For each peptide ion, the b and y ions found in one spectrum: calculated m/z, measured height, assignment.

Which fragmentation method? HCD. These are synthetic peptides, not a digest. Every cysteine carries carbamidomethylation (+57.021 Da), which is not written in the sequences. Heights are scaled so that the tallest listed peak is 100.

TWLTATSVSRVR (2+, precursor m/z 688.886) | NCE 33
175.119: 39 "y1", 274.187: 6 "y2", 288.134: 100 "b2", 352.214: 2 "y6++", 401.218: 16 "b3"
402.738: 2 "y7++", 430.288: 2 "y3", 438.257: 2 "y8++", 488.780: 10 "y9++", 502.266: 6 "b4"
517.320: 4 "y4", 545.322: 22 "y10++", 573.303: 2 "b5", 616.389: 4 "y5", 638.362: 16 "y11++"
703.421: 9 "y6", 804.469: 15 "y7", 875.506: 13 "y8", 976.553: 22 "y9", 1089.637: 14 "y10"
1103.584: 5 "b10", 1202.653: 6 "b11"

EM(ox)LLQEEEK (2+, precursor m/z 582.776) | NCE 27
147.113: 11 "y1", 276.155: 15 "y2", 277.085: 28 "b2", 331.653: 1 "y5++", 388.195: 3 "y6++"
390.169: 16 "b3", 405.198: 12 "y3", 444.737: 8 "y7++", 503.253: 4 "b4", 518.255: 7 "y8++"
534.241: 51 "y4", 631.312: 1 "b5", 662.299: 100 "y5", 760.355: 1 "b6", 775.383: 84 "y6"
888.467: 95 "y7", 1018.440: 1 "b8", 1035.503: 1 "y8"

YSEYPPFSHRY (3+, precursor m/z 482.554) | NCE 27
182.081: 1 "y1", 238.124: 1 "y3++", 251.103: 9 "b2", 281.640: 1 "y4++", 338.182: 1 "y2"
355.174: 1 "y5++", 380.145: 6 "b3", 403.701: 7 "y6++", 452.227: 100 "y7++", 475.241: 2 "y3"
533.759: 16 "y8++", 543.209: 2 "b4", 562.273: 7 "y4", 598.280: 7 "y9++", 632.791: 2 "b10++"
640.261: 2 "b5", 641.796: 23 "y10++", 709.342: 3 "y5", 737.314: 1 "b6", 806.394: 11 "y6"
884.383: 1 "b7", 903.447: 9 "y7", 1066.510: 1 "y8"

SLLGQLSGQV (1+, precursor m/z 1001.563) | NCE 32
201.123: 78 "b2", 246.145: 19 "y2", 303.166: 16 "y3", 314.207: 73 "b3", 371.229: 30 "b4"
390.198: 17 "y4", 499.287: 100 "b5", 503.282: 39 "y5", 612.372: 64 "b6", 631.341: 9 "y6"
688.362: 10 "y7", 699.404: 22 "b7", 756.425: 10 "b8", 801.446: 10 "y8", 884.484: 14 "b9"

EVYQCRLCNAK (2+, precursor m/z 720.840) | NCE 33
147.113: 45 "y1", 218.150: 34 "y2", 229.118: 45 "b2", 332.193: 20 "y3", 392.182: 4 "b3"
492.223: 18 "y4", 525.253: 14 "y8++", 605.308: 13 "y5", 606.784: 100 "y9++", 612.268: 4 "b9++"
647.787: 8 "b10++", 656.318: 36 "y10++", 761.409: 14 "y6", 836.372: 16 "b6", 921.439: 52 "y7"
949.456: 9 "b7", 1049.498: 45 "y8", 1109.487: 22 "b8", 1212.561: 58 "y9", 1223.530: 22 "b9"
1294.567: 21 "b10"

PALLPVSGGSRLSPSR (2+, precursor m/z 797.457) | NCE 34
169.097: 57 "b2", 175.119: 37 "y1", 282.181: 100 "b3", 395.265: 11 "b4", 446.236: 6 "y4"
559.320: 8 "y5", 600.328: 25 "y12++", 656.870: 15 "y13++", 713.412: 9 "y14++", 748.931: 10 "y15++"
1199.649: 38 "y12"

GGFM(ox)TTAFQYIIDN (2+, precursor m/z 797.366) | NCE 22
133.061: 29 "y1", 248.088: 100 "y2", 262.119: 4 "b3", 361.172: 68 "y3", 409.154: 14 "b4"
474.256: 23 "y4", 510.202: 6 "b5", 611.249: 11 "b6", 637.319: 28 "y5", 682.286: 19 "b7"
765.378: 22 "y6", 829.355: 20 "b8", 912.446: 23 "y7", 957.413: 26 "b9", 983.483: 10 "y8"
1084.531: 4 "y9", 1120.477: 44 "b10", 1185.579: 4 "y10", 1233.561: 56 "b11", 1332.614: 1 "y11"
1346.645: 35 "b12", 1461.672: 8 "b13"